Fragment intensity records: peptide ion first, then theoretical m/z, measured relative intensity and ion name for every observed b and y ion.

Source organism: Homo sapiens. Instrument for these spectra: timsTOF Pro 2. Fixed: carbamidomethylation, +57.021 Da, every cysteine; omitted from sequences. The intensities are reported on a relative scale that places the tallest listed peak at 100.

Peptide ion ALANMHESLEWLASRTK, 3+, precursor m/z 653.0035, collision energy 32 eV
338.211   10 <y6 2+> | 370.208   36 <b4> |
431.251   38 <y7 2+> | 491.294   18 <y4> |
501.249   20 <b5> | 562.331   100 <y5> |
595.830   21 <y10 2+> | 638.308   23 <b6> |
641.798   34 <b11 2+> | 675.415   36 <y6> |
728.881   27 <y12 2+> | 733.858   34 <b13 2+> |
851.422   13 <y14 2+> | 854.383   11 <b8> |
861.494   35 <y7> | 886.941   29 <y15 2+> |
905.949   26 <b16 2+> | 943.483   27 <y16 2+> |
967.467   22 <b9> | 990.537   16 <y8> |
1096.509   14 <b10> | 1282.589   7 <b11>

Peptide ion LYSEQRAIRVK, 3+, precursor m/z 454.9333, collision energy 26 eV
364.187   10 <b3> | 435.785   20 <y7 2+> |
500.307   12 <y8 2+> | 543.823   100 <y9 2+> |
586.404   10 <y5> | 625.354   92 <y10 2+> |
848.426   8 <b7> | 870.563   9 <y7>

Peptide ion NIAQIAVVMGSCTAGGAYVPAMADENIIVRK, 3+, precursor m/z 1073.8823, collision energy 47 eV
402.282   59 <y3> | 427.230   17 <b4> |
515.366   56 <y4> | 540.314   59 <b5> |
611.351   32 <b6> | 678.869   89 <y12 2+> |
710.420   69 <b7> | 809.488   59 <b8> |
940.528   33 <b9> | 1057.600   88 <y9> |
1068.532   77 <y20 2+> | 1112.048   85 <y21 2+> |
1140.559   70 <y22 2+> | 1206.079   100 <y23 2+> |
1255.614   59 <y24 2+> | 1305.148   78 <y25 2+> |
1340.666   67 <y26 2+> | 1397.208   98 <y27 2+> |
1461.238   66 <y28 2+> | 1496.756   69 <y29 2+>

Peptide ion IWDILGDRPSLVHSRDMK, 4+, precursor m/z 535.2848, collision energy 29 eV
278.153   35 <y2> | 300.171   42 <b2> |
415.198   38 <b3> | 436.724   46 <y7 2+> |
577.304   37 <b10 2+> | 633.846   13 <b11 2+> |
636.313   37 <y5> | 720.872   33 <y12 2+> |
749.383   100 <y13 2+> | 773.372   25 <y6> |
805.925   91 <y14 2+> | 862.467   37 <y15 2+> |
872.441   23 <y7> | 919.981   41 <y16 2+> |
1066.568   33 <b9> | 1153.600   11 <b10>

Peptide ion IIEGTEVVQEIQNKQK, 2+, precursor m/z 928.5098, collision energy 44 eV
275.171   9 <y2> | 356.218   99 <b3> |
403.266   98 <y3> | 517.309   86 <y4> |
643.330   100 <b6> | 645.368   62 <y5> |
742.398   92 <b7> | 758.452   9 <y6> |
841.467   88 <b8> | 887.495   58 <y7> |
1015.553   56 <y8> | 1098.568   75 <b10> |
1114.621   71 <y9> | 1211.652   79 <b11> |
1213.690   42 <y10> | 1443.780   43 <y12>

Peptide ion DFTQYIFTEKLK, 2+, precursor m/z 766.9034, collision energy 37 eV
260.197   20 <y2> | 263.103   97 <b2> |
364.150   21 <b3> | 388.292   39 <y3> |
492.209   21 <b4> | 517.334   30 <y4> |
618.382   60 <y5> | 655.272   40 <b5> |
765.451   100 <y6> | 768.356   47 <b6> |
878.535   88 <y7> | 915.425   38 <b7> |
1041.598   94 <y8> | 1145.515   39 <b9> |
1169.656   22 <y9> | 1270.704   48 <y10> |
1386.694   38 <b11>

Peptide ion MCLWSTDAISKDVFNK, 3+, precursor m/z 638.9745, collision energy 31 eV
261.156   88 <y2> | 292.078   100 <b2> |
405.162   51 <b3> | 475.769   66 <y8 2+> |
507.293   33 <y4> | 619.325   39 <y11 2+> |
622.320   33 <y5> | 662.841   42 <y12 2+> |
704.815   57 <b12 2+> | 750.414   38 <y6> |
755.880   51 <y13 2+> | 779.321   42 <b6> |
812.422   65 <y14 2+> | 837.446   35 <y7> |
892.438   57 <y15 2+> | 894.348   45 <b7> |
950.531   52 <y8> | 1237.642   41 <y11>

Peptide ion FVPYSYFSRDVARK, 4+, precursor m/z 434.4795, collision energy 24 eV
489.778   79 <y8 2+> | 507.260   100 <b4> |
571.309   73 <y9 2+> | 588.346   43 <y5> |
594.292   60 <b5> | 614.825   49 <y10 2+> |
696.357   86 <y11 2+>

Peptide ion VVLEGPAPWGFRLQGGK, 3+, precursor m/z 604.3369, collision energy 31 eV
261.156   62 <y3> | 312.228   46 <b3> |
389.214   46 <y4> | 573.314   39 <y10 2+> |
657.359   60 <y12 2+> | 685.870   100 <y13 2+> |
750.391   61 <y14 2+> | 805.468   32 <y7> |
806.933   81 <y15 2+> | 856.468   50 <y16 2+> |
1145.621   25 <y10> | 1216.659   27 <y11> |
1370.733   5 <y13>

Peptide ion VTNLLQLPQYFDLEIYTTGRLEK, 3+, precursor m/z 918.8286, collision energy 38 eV
315.166   30 <b3> | 428.250   70 <b4> |
541.334   63 <b5> | 669.393   54 <b6> |
703.410   18 <y6> | 782.477   81 <b7> |
804.457   18 <y7> | 967.521   7 <y8> |
987.004   100 <y16 2+> | 1043.546   78 <y17 2+> |
1080.605   19 <y9> | 1107.576   56 <y18 2+> |
1164.118   54 <y19 2+> | 1209.647   24 <y10> |
1277.681   19 <y21 2+> | 1584.827   8 <y13>

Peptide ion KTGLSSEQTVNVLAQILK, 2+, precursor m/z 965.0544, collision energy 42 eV
501.340   56 <y4> | 703.362   64 <b7> |
831.421   82 <b8> | 1031.537   37 <b10> |
1098.688   69 <y10> | 1145.580   68 <b11> |
1244.648   100 <b12>

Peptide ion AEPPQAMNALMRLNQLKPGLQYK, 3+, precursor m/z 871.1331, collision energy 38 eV
298.140   70 <b3> | 310.176   43 <y2> |
395.193   30 <b4> | 523.251   26 <b5> |
594.288   76 <b6> | 608.340   44 <y5> |
655.821   69 <b12 2+> | 705.393   42 <y6> |
725.329   35 <b7> | 729.433   62 <y12 2+> |
833.414   48 <b15 2+> | 833.488   46 <y7> |
887.014   49 <y15 2+> | 889.956   55 <b16 2+> |
910.409   27 <b9> | 944.035   50 <y16 2+> |
946.572   25 <y8> | 954.003   37 <b17 2+> |
1009.556   72 <y17 2+> | 1045.074   33 <y18 2+> |
1109.103   37 <y19 2+> | 1151.612   69 <b21 2+> |
1154.533   44 <b11> | 1157.630   65 <y20 2+> |
1206.156   100 <y21 2+>

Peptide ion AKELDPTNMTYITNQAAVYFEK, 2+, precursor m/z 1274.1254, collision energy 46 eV
442.266   58 <b4> | 557.293   70 <b5> |
586.287   100 <y4> | 755.393   16 <b7> |
869.436   29 <b8>

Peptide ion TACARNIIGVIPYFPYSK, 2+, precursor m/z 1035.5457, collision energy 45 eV
494.261   13 <y4> | 641.329   100 <y5> |
674.304   100 <b6> | 901.445   83 <y7> |
1056.562   64 <b10> | 1169.646   81 <b11> |
1396.787   91 <y12> | 1576.830   67 <b14>